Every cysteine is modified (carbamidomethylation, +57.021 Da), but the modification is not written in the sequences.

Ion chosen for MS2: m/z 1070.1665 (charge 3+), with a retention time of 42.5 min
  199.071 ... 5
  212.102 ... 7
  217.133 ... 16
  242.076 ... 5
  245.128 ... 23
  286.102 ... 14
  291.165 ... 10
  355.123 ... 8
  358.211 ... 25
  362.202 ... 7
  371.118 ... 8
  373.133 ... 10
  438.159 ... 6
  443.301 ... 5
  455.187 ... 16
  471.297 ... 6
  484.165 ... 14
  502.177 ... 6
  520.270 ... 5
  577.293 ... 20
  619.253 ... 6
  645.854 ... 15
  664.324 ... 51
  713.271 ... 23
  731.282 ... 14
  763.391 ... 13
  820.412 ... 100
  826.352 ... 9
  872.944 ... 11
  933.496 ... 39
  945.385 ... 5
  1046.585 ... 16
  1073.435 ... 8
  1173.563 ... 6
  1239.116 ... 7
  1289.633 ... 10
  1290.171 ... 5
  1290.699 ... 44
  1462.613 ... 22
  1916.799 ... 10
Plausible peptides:
1) [+43.0058]-EDCESPAPEADRPHQRPFLIGVSGGTASGK - highly likely, 90%
Molecular formula: C134H210N42O48S; Precursor error: -7.1 ppm; Share of listed intensity explained: 62%; Backbone bonds with an ion: 10 of 29; Residues the ladder does not order: E1-R16, P17-F18, G25-T26, S28-K30
Assigned peaks: 217.13 is int PF-28, 245.13 is int PF, 291.17 is y3, 358.21 is int PFL, 362.20 is y4, 471.30 is int PFLI, 520.27 is y6, 577.29 is y7, 645.85 is y14(2+), 664.32 is y8, 763.39 is y9, 820.41 is y10, 933.50 is y11, 1046.59 is y12, 1290.70 is y14

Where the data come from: Organism of origin: Homo sapiens. These are HCD spectra.